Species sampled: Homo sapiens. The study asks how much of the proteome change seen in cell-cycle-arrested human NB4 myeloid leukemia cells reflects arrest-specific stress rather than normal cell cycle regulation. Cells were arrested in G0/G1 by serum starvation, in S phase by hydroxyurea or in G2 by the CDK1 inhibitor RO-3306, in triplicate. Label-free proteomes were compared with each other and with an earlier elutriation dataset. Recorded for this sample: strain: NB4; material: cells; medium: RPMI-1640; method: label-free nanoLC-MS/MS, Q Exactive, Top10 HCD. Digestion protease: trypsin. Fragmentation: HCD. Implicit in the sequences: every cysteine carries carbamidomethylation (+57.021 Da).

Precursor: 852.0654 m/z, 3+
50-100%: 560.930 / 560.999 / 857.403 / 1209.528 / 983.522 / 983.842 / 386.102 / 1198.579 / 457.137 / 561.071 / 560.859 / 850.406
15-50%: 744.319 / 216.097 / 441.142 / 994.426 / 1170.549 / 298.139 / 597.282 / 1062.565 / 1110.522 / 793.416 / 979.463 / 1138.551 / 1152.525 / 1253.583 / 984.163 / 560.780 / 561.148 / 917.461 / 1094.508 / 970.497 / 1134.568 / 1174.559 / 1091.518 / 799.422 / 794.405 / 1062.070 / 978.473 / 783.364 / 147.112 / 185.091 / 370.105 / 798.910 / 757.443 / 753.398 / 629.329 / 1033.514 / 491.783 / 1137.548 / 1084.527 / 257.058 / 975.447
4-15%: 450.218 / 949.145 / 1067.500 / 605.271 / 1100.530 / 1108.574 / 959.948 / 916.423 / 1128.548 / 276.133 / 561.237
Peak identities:
y1 +K	147.11
y4 +STD	450.22
y5 +F	597.28
y6 +M(ox)	744.32
y7 +I	857.40
y8 +I	970.50
y9 +N	1084.53
y11 +GG	1198.58
b2 +TN	216.10
b6	629.33
b10	1094.51
b11 +D	1209.53
b11++	605.27
b18++	979.46
y9-NH3	1067.50
y11-CH4SO	1134.57
Peptide: TNSAVRTCGFDFGGNIIM(ox)FSTDK [0.99]
PTMs: oxidation on M18
Elemental formula: C109H168N30O37S2
Explained intensity: 26%
Precursor neutral mass: 2553.174 Da
Order not fixed by the main ion series: T1-N2, S3-R6, T7-F10, S20-D22